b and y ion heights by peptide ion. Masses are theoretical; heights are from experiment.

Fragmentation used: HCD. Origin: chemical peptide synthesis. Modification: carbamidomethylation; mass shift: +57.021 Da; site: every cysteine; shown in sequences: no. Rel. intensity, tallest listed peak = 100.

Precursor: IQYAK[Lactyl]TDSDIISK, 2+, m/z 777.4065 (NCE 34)
147.113 9 y1
234.145 32 y2
242.150 100 b2
347.229 21 y3
405.213 26 b3
460.313 19 y4
476.250 6 b4
539.785 8 y9 2+
575.340 5 y5
656.835 4 y11 2+
662.372 23 y6
676.366 4 b5
704.354 3 b12 2+
720.864 1 y12 2+
777.399 66 y7
777.414 66 b6
878.447 70 y8
1078.563 43 y9
1094.500 4 b9
1149.600 52 y10
1312.663 85 y11

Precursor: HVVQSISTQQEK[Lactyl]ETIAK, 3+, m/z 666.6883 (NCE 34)
147.113 38 y1
218.150 64 y2
232.634 6 b4 2+
237.135 66 b2
276.150 9 b5 2+
331.234 20 y3
332.692 5 b6 2+
336.203 31 b3
376.208 15 b7 2+
381.224 3 y6 2+
432.282 46 y4
464.262 49 b4
551.294 100 b5
554.791 4 b10 2+
561.324 40 y5
619.312 4 b11 2+
664.378 44 b6
667.844 5 y11 2+
751.410 23 b7
761.440 52 y6
852.457 5 b8
890.483 60 y7
980.516 13 b9
1018.542 64 y8
1108.575 5 b10
1146.600 14 y9
1237.617 11 b11
1247.648 8 y10
1334.680 18 y11

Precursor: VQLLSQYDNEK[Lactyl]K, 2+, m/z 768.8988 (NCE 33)
147.113 9 y1
228.134 100 b2
341.218 40 b3
347.229 17 y2
454.302 2 b4
476.271 5 y3
590.314 15 y4
655.335 1 y10 2+
705.341 11 y5
868.405 23 y6
996.463 7 y7
1083.495 48 y8
1196.579 28 y9
1309.663 25 y10

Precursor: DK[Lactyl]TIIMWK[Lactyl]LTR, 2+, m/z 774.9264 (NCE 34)
175.119 15 y1
276.167 10 y2
316.150 41 b2
389.251 11 y3
417.198 45 b3
530.282 5 b4
589.367 15 y4
643.366 2 b5
775.446 35 y5
906.487 78 y6
1019.571 100 y7
1132.655 49 y8
1233.702 75 y9

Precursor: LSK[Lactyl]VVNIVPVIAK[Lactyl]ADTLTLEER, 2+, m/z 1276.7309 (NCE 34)
175.119 10 y1
201.123 3 b2
304.162 11 y2
401.239 22 b3
433.204 4 y3
500.308 16 b4
546.288 3 y4
599.376 7 b5
647.336 5 y5
653.411 1 b12 2+
713.419 11 b6
760.420 4 y6
826.503 13 b7
861.468 31 y7
925.572 3 b8
976.495 5 y8
1047.532 9 y9
1247.648 8 y10
1318.685 15 y11
1431.769 7 y12
1627.890 100 y14
1726.958 27 y15
1840.043 5 y16
1954.086 7 y17

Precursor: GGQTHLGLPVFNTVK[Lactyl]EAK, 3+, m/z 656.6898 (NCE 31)
115.050 1 b2
147.113 37 y1
218.150 18 y2
243.109 1 b3
323.692 4 y5 2+
326.164 4 b7 2+
347.193 10 y3
431.233 61 b9 2+
431.237 61 y7 2+
480.767 5 b10 2+
481.215 5 b5
504.772 5 y8 2+
547.309 48 y4
554.301 2 b11 2+
554.306 2 y9 2+
594.299 11 b6
602.832 11 y10 2+
646.377 19 y5
651.321 25 b7
659.374 6 y11 2+
661.846 2 b13 2+
711.380 1 b14 2+
747.425 48 y6
764.405 100 b8
812.956 6 y14 2+
861.458 42 b9
861.468 42 y7
911.478 2 b17 2+
960.526 48 b10
1008.536 61 y8
1107.595 20 b11
1107.604 20 y9

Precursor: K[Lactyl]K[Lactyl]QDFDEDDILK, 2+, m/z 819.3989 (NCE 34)
147.113 73 y1
260.197 49 y2
373.281 12 y3
401.239 100 b2
488.308 34 y4
529.298 31 b3
603.335 30 y5
644.325 31 b4
732.377 42 y6
791.393 12 b5
847.404 30 y7
906.420 10 b6
994.473 47 y8
1109.500 63 y9
1237.558 62 y10
1265.517 12 b9
1437.674 27 y11

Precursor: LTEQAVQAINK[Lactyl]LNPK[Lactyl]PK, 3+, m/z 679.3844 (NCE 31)
147.113 86 y1
215.139 71 b2
244.166 100 y2
271.171 9 y4 2+
328.192 10 y5 2+
444.282 14 y3
484.792 14 y7 2+
541.334 96 y4
541.814 4 y8 2+
598.356 7 y9 2+
634.846 26 b11 2+
642.346 33 b6
691.388 1 b12 2+
697.904 4 y11 2+
747.438 6 y12 2+
748.409 2 b13 2+
768.461 60 y6
770.404 20 b7
782.956 3 y13 2+
841.441 64 b8
896.994 1 b15 2+
945.520 39 b16 2+
954.525 9 b9
968.578 18 y7
1068.568 14 b10
1082.620 66 y8
1195.704 8 y9
1266.742 8 y10
1394.800 3 y11
1564.906 1 y13

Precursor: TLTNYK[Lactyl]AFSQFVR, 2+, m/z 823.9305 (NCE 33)
175.119 19 y1
215.139 28 b2
274.187 5 y2
316.187 6 b3
397.208 1 b6 2+
421.256 9 y3
430.230 3 b4
527.788 2 y8 2+
549.314 8 y4
593.293 6 b5
609.319 3 y9 2+
636.346 29 y5
783.415 51 y6
793.409 3 b6
854.452 100 y7
864.446 2 b7
1054.568 76 y8
1217.631 38 y9
1331.674 31 y10
1432.722 31 y11